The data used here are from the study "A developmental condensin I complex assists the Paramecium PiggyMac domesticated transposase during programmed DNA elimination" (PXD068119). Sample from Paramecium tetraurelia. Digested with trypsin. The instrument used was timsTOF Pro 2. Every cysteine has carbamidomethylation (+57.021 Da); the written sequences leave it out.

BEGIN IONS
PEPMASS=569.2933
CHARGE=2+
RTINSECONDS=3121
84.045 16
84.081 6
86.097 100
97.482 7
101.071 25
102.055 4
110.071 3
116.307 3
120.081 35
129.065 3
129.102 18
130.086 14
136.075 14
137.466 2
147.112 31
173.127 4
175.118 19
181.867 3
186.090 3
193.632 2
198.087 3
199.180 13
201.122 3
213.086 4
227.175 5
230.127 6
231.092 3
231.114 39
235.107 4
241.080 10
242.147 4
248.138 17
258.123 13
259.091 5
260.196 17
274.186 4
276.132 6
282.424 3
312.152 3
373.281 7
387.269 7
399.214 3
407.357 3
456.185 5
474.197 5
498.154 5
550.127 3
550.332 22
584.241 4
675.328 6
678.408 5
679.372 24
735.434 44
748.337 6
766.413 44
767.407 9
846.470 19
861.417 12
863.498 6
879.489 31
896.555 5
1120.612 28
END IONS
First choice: EELSEYLVR
Reliability: confident, 99%
Modifications: none
Calculated monoisotopic mass: 1136.5714 Da
Mass error: +0.6 ppm
Bond coverage: 7 of 8
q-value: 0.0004
From protein: Chromosome undetermined scaffold_134, whole genome shotgun sequence (GSPATT00033102001, A0BXI2)
Protein positions: 63-71
Species: Paramecium tetraurelia
Neutral mass: 1136.572 Da
Annotation: {"175.118": "y1", "274.186": "y2", "387.269": "y3", "550.332": "y4", "679.372": "y5", "766.413": "y6", "879.489": "y7", "259.091": "b2", "241.080": "b2-H2O", "102.055": "a1", "84.045": "imm E-H2O", "86.097": "imm L/I", "136.075": "imm Y"}